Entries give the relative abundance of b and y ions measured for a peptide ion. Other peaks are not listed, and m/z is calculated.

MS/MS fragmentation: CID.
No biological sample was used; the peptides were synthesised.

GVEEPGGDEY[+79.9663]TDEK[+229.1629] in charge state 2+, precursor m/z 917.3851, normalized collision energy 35
376.276 3 y1
505.318 5 y2
620.345 2 y3
710.298 100 y10(2+)
721.393 4 y4
741.305 1 b8
774.819 10 y11(2+)
839.340 5 y12(2+)
870.348 1 b9
964.423 3 y5
1093.465 3 y6
1208.492 2 y7
1265.514 2 y8
1322.535 2 y9
1419.588 7 y10

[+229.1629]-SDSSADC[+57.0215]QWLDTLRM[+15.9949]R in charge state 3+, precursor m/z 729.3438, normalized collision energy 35
317.202 3 b1
322.154 1 y2
346.697 29 y5(2+)
404.211 2 y6(2+)
432.229 23 b2
460.753 2 y7(2+)
519.261 3 b3
553.792 2 y8(2+)
606.293 7 b4
617.822 2 y9(2+)
677.330 20 b5
692.387 7 y5
697.837 86 y10(2+)
755.350 2 y11(2+)
790.869 10 y12(2+)
792.357 100 b6
807.414 2 y6
834.385 1 y13(2+)
877.901 29 y14(2+)
920.498 4 y7
932.938 13 b14(2+)
935.415 4 y15(2+)
952.388 6 b7
1006.456 12 b15(2+)
1080.447 22 b8
1266.526 3 b9
1379.610 2 b10
1494.637 29 b11

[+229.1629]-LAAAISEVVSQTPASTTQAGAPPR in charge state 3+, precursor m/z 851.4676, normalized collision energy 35
343.254 7 b1
369.224 100 y3
414.291 5 b2
440.262 9 y4
449.741 2 y9(2+)
497.283 9 y5
528.775 2 y11(2+)
556.366 9 b4
568.320 14 y6
577.302 11 y12(2+)
627.826 14 y13(2+)
669.450 14 b5
691.855 23 y14(2+)
696.379 2 y7
735.371 20 y15(2+)
756.482 7 b6
784.905 16 y16(2+)
797.426 18 y8
834.439 18 y17(2+)
885.524 9 b7
898.474 11 y9
942.477 7 y19(2+)
984.593 20 b8
985.506 16 y10
999.019 5 y20(2+)
1034.537 5 y21(2+)
1056.543 30 y11
1083.661 73 b9
1105.574 11 y23(2+)
1153.596 30 y12
1170.693 5 b10
1254.644 7 y13
1298.752 23 b11
1399.799 20 b12
1567.889 5 b14

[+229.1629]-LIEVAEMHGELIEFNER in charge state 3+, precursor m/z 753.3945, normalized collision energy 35
304.162 1 y2
343.254 9 b1
418.204 4 y3
456.338 8 b2
460.745 1 y7(2+)
525.267 2 y8(2+)
553.777 5 y9(2+)
565.273 20 y4
576.818 24 b8(2+)
585.381 24 b3
605.329 36 b9(2+)
622.307 46 y10(2+)
669.850 94 b10(2+)
684.449 28 b4
687.827 22 y11(2+)
694.315 37 y5
726.392 69 b11(2+)
755.486 8 b5
782.934 25 b12(2+)
787.867 5 y13(2+)
807.400 44 y6
837.401 12 y14(2+)
847.455 32 b13(2+)
884.529 100 b6
901.923 7 y15(2+)
920.484 37 y7
958.465 11 y16(2+)
978.011 5 b15(2+)
1015.570 61 b7
1042.532 19 b16(2+)
1049.526 26 y8
1106.548 83 y9
1152.628 2 b8
1243.607 12 y10
1374.647 2 y11

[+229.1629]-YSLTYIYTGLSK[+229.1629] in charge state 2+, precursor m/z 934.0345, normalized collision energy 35
376.276 44 y1
393.234 16 b1
463.308 23 y2
480.266 24 b2
576.392 14 y3
593.350 29 b3
633.413 37 y4
637.863 3 y9(2+)
694.397 39 b4
734.461 41 y5
857.461 50 b5
897.524 100 y6
970.545 59 b6
1010.608 45 y7
1133.608 31 b7
1173.672 38 y8
1234.656 22 b8
1274.719 40 y9
1291.677 10 b9
1387.803 13 y10
1404.761 15 b10
1474.835 31 y11
1491.793 15 b11

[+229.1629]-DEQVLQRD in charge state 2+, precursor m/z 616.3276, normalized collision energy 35
290.146 13 y2
345.197 31 b1
418.204 7 y3
444.233 4 y7(2+)
474.240 28 b2
531.289 16 y4
549.809 100 b7(2+)
602.298 31 b3
630.357 5 y5
701.367 52 b4
758.416 24 y6
814.451 45 b5
887.458 39 y7
942.509 27 b6

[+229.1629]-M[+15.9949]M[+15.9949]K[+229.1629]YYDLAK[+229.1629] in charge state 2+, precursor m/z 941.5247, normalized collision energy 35
338.216 2 y4(2+)
376.276 28 y1
377.206 2 b1
447.313 13 y2
560.397 100 y3
604.316 3 b5(2+)
661.830 13 b6(2+)
675.424 12 y4
679.908 4 y7(2+)
718.372 1 b7(2+)
753.426 6 y8(2+)
753.891 7 b8(2+)
838.487 12 y5
881.499 10 b3
1001.551 3 y6
1044.562 1 b4
1207.626 8 b5
1322.652 65 b6
1358.808 7 y7
1435.737 4 b7
1505.844 15 y8
1506.774 15 b8